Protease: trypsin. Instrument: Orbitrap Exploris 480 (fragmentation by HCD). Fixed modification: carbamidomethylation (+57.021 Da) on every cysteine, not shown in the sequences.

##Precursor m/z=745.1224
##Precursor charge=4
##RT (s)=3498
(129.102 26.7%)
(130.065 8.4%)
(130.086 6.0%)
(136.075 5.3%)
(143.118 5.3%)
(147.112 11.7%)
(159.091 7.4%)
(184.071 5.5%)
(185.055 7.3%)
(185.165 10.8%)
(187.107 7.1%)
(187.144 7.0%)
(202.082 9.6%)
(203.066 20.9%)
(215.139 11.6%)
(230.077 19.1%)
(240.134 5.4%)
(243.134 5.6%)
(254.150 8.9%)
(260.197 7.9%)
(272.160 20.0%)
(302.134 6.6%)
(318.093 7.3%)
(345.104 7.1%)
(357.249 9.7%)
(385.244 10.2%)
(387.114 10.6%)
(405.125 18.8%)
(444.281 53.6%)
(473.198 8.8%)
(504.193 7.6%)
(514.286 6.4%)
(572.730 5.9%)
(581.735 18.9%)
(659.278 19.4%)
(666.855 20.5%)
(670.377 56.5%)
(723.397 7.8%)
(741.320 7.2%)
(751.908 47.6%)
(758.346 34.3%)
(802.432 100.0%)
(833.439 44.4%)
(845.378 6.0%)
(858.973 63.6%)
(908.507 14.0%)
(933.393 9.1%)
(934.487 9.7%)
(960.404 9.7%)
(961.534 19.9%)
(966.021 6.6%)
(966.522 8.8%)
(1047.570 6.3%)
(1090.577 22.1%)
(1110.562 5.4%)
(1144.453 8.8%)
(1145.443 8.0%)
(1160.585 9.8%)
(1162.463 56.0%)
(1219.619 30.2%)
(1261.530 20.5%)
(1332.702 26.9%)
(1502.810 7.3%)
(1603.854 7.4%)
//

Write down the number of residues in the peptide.
Its length is 26 residues.

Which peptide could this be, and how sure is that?
#1 NDDKWVSDSDVITGILEEKYPEPSLK | 0.99

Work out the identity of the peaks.
802.43 [y14^2]; 858.97 [y15^2]; 670.38 [y6]; 1162.46 [b10]; 444.28 [y4]; 751.91 [y13^2]; 833.44 [y7]; 758.35 [b6]; 1219.62 [y10]; 1332.70 [y11]; 129.10 [y1-H2O]; 1090.58 [y9]; 203.07 [int SD]; 666.86 [y11^2]; 1261.53 [b11]; 272.16 [int ITG]; 961.53 [y8]; 659.28 [b5]; 230.08 [b2]; 581.74 [b10^2]; 405.13 [int SDSD]; 908.51 [y16^2]; 147.11 [y1]; 215.14 [int IT]; 385.24 [int ITGI]; 960.40 [b8]; 202.08 [a2]; 254.15 [int ITG-H2O]; 473.20 [b4]; 1144.45 [b10-H2O]; 966.52 [y17^2+i]; 1145.44 [b10-NH3]; 260.20 [y2]; 723.40 [y12^2]; 159.09 [imm(W)]; 1603.85 [y14]; 1502.81 [y13]; 185.06 [int SD-H2O]; 318.09 [int DSD]; 741.32 [b6-NH3]; 187.11 [int VS]; 345.10 [b3]; 187.14 [int IT-CO]; 302.13 [int VSD]; 966.02 [y17^2]; 130.09 [y1-NH3]; 845.38 [b7]; 572.73 [b10-H2O^2]; 243.13 [int LE]; 1110.56 [y20^2]; 136.08 [imm(Y)]

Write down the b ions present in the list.
b2, b3, b4, b5, b6, b7, b8, b10 and b11.